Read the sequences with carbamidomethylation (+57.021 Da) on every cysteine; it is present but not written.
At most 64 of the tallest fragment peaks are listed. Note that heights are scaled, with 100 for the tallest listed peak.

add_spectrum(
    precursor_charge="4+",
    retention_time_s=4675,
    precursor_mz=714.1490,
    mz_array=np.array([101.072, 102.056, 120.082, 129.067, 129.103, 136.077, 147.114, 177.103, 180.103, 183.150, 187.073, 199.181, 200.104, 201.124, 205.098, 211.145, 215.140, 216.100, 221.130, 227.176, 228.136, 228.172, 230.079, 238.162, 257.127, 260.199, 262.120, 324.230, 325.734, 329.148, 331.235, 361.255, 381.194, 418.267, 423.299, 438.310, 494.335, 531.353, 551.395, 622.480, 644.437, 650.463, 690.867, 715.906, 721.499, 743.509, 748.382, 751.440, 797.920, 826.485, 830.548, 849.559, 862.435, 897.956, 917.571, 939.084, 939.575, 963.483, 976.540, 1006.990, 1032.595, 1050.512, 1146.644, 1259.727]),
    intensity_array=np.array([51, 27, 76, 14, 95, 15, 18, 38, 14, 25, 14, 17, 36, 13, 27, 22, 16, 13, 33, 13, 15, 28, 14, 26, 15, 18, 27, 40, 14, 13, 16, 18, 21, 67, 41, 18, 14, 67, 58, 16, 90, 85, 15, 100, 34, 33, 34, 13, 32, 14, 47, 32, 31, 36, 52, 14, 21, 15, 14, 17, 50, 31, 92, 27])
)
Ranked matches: {"KVPILVAQEGESSQQLNDSSVIISALK": "near certain"}
PTMs: none
Formula: C124H213N33O43
Monoisotopic mass: 2852.5495 Da
Matched intensity: 62%
From protein: Prostaglandin E synthase 2 (PTGES2, Q9H7Z7)
Protein positions: 147-173
Observed mass: 2852.567 Da
Explained peaks: 147.114 [y1], 260.199 [y2], 331.235 [y3], 418.267 [y4], 531.353 [y5], 644.437 [y6], 743.509 [y7], 917.571 [y9], 1032.595 [y10], 1146.644 [y11], 1259.727 [y12], 228.172 [b2], 438.310 [b4], 551.395 [b5], 650.463 [b6], 325.734 [b6++], 721.499 [b7], 361.255 [b7++], 849.559 [b8], 129.103 [y1-H2O], 201.124 [y4-NH3++], 211.145 [b2-NH3], 187.073 [int. EG], 199.181 [int. IL-CO], 200.104 [int. AQ], 216.100 [int. SQ], 227.176 [int. IL], 228.136 [int. LN], 230.079 [int. ND], 257.127 [int. QQ], 324.230 [int. PIL], 329.148 [int. AQE], 423.299 [int. VPIL], 494.335 [int. PILVA], 101.072 [imm. Q], 102.056 [imm. E]

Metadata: Sampled organism(s): Homo sapiens. Conditions of this sample: extract: whole proteome; method: triplex SILAC (light/medium/heavy), basic reversed-phase fractionation, Q Exactive; silac mix: light DMSO, medium lenalidomide 1 uM, heavy lenalidomide 10 uM; fraction: 15. The proteins underwent trypsin digestion. Fragmented by HCD.